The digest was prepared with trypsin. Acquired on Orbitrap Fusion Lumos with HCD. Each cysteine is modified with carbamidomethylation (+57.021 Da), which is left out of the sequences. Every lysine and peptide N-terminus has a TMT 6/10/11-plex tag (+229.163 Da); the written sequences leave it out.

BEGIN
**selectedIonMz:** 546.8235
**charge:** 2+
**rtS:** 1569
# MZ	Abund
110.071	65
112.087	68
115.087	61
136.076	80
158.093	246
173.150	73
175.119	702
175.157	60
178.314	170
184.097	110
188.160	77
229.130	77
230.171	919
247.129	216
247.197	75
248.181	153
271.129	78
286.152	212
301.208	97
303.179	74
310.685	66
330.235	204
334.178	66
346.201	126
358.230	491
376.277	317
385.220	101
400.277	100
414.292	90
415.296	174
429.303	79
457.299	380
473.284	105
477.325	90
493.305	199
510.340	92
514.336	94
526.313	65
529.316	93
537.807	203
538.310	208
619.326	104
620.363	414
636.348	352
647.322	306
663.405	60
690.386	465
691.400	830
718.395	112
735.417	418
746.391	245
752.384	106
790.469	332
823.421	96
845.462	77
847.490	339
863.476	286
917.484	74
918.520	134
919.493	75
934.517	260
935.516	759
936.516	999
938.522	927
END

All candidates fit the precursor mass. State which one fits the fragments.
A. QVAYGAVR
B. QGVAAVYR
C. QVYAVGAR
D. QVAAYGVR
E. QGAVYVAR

C; QVYAVGAR. Counting the matched b and y ions gives 7 for A, 4 for B, 12 for C, 6 for D and 5 for E.

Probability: 99%
Assigned peaks: 230.171 is intact tag, 691.400 is b(4), 175.119 is y(1), 358.230 is b(1), 735.417 is y(7), 620.363 is b(3), 457.299 is b(2), 636.348 is y(6), 847.490 is b(6), 790.469 is b(5), 158.093 is y(1)-NH3, 286.152 is y(3)-NH3, 538.310 is p-NH3 2+, 330.235 is a(1), 918.520 is b(7), 718.395 is y(7)-NH3, 473.284 is y(5), 619.326 is y(6)-NH3, 385.220 is y(4)-NH3, 136.076 is immonium Y, 429.303 is a(2), 229.130 is y(2)-NH3, 303.179 is y(3), 112.087 is immonium R-NH3, 334.178 is internal VYA, 663.405 is a(4)